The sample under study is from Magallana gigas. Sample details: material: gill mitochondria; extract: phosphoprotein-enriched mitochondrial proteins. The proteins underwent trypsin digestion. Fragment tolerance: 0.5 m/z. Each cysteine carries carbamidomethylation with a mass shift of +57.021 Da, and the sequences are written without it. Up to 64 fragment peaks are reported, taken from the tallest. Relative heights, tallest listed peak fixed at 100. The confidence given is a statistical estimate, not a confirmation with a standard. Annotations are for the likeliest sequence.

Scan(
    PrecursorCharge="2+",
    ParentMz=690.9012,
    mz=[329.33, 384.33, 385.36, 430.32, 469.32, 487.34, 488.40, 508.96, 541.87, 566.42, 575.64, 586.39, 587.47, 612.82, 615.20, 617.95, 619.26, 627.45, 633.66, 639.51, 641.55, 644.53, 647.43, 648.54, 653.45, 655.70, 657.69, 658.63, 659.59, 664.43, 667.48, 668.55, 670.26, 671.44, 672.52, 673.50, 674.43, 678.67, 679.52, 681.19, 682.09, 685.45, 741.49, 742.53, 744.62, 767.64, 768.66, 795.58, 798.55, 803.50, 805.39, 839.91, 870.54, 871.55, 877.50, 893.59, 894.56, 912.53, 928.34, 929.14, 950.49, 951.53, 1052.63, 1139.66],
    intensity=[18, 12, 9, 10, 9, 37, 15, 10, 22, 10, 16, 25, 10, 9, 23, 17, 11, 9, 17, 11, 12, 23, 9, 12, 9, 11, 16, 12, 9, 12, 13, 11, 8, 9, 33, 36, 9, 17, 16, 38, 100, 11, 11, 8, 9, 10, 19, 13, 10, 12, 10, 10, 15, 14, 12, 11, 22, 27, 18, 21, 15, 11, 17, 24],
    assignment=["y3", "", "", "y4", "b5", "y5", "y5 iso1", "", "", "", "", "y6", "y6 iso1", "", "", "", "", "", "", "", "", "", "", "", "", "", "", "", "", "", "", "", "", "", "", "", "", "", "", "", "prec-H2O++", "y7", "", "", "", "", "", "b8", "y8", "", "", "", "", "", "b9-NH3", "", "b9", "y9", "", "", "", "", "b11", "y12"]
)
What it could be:
* LQAGVNIVVGTPGR 99%
Mods: none
Formula: C60H105N19O18
Monoisotopic mass: 1379.7885 Da
Error: -0.5 ppm
Matched intensity: 34%
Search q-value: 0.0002
Precursor neutral mass: 1379.788 Da